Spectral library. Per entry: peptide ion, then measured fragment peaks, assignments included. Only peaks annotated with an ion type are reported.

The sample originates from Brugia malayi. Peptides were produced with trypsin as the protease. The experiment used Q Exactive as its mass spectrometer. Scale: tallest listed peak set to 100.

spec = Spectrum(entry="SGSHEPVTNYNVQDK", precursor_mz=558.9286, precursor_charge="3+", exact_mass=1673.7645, mz=np.array([101.071, 102.055, 110.071, 129.102, 130.086, 136.075, 147.112, 201.123, 216.097, 225.098, 244.092, 262.139, 278.113, 369.150, 372.187, 373.171, 390.196, 398.184, 446.199, 470.198, 489.266, 498.193, 553.254, 595.246, 603.308, 694.312, 766.369, 777.350, 795.353, 880.414, 909.402, 981.458]), relInt=np.array([16, 15, 56, 52, 23, 100, 35, 16, 25, 16, 24, 48, 26, 22, 25, 26, 20, 20, 15, 18, 45, 85, 27, 18, 61, 50, 81, 21, 15, 40, 29, 28]), ion=["Imm-Q", "Imm-E", "Imm-H", "y1-H2O", "y1-NH3", "Imm-Y", "y1", "int(VT)", "int(TN)", "int(SH)", "int(QD)", "y2", "int(NY)", "b4", "y3-H2O", "y3-NH3", "y3", "b8 2+", "b9-H2O 2+", "a5", "y4", "b5", "precursor-NH3 3+", "b6", "y5", "b7", "y6", "b8-H2O", "b8", "y7", "b9", "y8"])
P(correct): 99%

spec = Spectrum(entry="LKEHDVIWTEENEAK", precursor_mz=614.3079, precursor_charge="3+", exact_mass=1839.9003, mz=np.array([102.055, 110.071, 129.102, 130.086, 147.113, 159.091, 213.087, 218.149, 226.081, 231.097, 244.092, 249.097, 253.092, 267.108, 312.160, 361.694, 382.134, 418.236, 461.233, 503.726, 511.276, 590.276, 608.634, 623.314, 719.317, 722.381, 820.366, 835.462, 1006.444]), relInt=np.array([19, 45, 59, 15, 19, 100, 19, 25, 12, 16, 14, 11, 18, 14, 12, 15, 22, 22, 14, 10, 20, 17, 10, 14, 32, 24, 60, 26, 38]), ion=["Imm-E", "Imm-H", "y1-H2O", "y1-NH3", "y1", "Imm-W", "int(TE-H2O)", "y2", "int(EN-H2O)", "int(TE)", "int(EN)", "int(EH-H2O)", "int(HD)", "int(EH)", "b5 2+", "b6 2+", "int(EHD)", "b7 2+", "y4", "y8 2+", "b8 2+", "y5", "precursor-NH3 3+", "b5", "y6", "b6", "y7", "b7", "y8"])
P(correct): 99%

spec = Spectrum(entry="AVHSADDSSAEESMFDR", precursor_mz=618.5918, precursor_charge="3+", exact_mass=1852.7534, mz=np.array([102.055, 104.053, 110.071, 120.081, 131.081, 143.118, 158.092, 159.076, 173.092, 175.119, 201.087, 225.097, 241.081, 259.092, 273.119, 290.145, 290.160, 308.171, 395.202, 426.677, 437.213, 568.253, 655.284, 696.292, 766.318, 783.324, 784.328, 852.345, 870.358, 895.360, 913.370, 923.383, 941.391, 984.404, 1070.439]), relInt=np.array([63, 21, 89, 43, 13, 12, 14, 18, 20, 85, 27, 19, 14, 13, 16, 21, 16, 37, 12, 24, 59, 42, 100, 19, 20, 17, 72, 42, 22, 15, 43, 18, 25, 12, 17]), ion=["Imm-E", "Imm-M", "Imm-H", "Imm-F", "int(SA-CO)", "a2", "y1-NH3", "int(SA)", "int(AE-CO)", "y1", "int(AE)", "int(HS)", "int(EE-H2O)", "int(EE)", "y2-NH3", "y2", "b3-H2O", "b3", "b4", "b9-H2O 2+", "y3", "y4", "y5", "b7", "y6-H2O", "b8", "y6", "b9-H2O", "b9", "y7-H2O", "y7", "b10-H2O", "b10", "y8", "b11"])
P(correct): 99%

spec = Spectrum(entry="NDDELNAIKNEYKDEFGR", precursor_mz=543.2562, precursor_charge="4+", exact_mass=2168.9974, mz=np.array([102.055, 120.081, 136.075, 158.092, 175.118, 186.087, 202.081, 213.050, 217.081, 230.076, 245.076, 299.171, 379.208, 457.720, 508.250, 528.597, 528.932, 539.000, 566.292, 579.263, 623.276, 643.310, 643.811, 647.648, 647.982, 685.990, 751.370, 1157.516]), relInt=np.array([46, 28, 97, 54, 51, 41, 33, 26, 37, 34, 44, 28, 59, 36, 71, 37, 50, 28, 51, 39, 100, 40, 49, 56, 86, 48, 42, 40]), ion=["Imm-E", "Imm-F", "Imm-Y", "y1-NH3", "y1", "int(NA)", "a2", "b2-NH3", "int(DE-CO)", "b2", "int(DE)", "int(LNA)", "y3", "y7 2+", "y4", "y13 3+", "y13 3+ 13C", "precursor-NH3 4+", "y14 3+", "y9 2+", "y5", "y10 2+", "y10 2+ 13C", "y16 3+", "y16 3+ 13C", "y17 3+", "y6", "y9"])
P(correct): 99%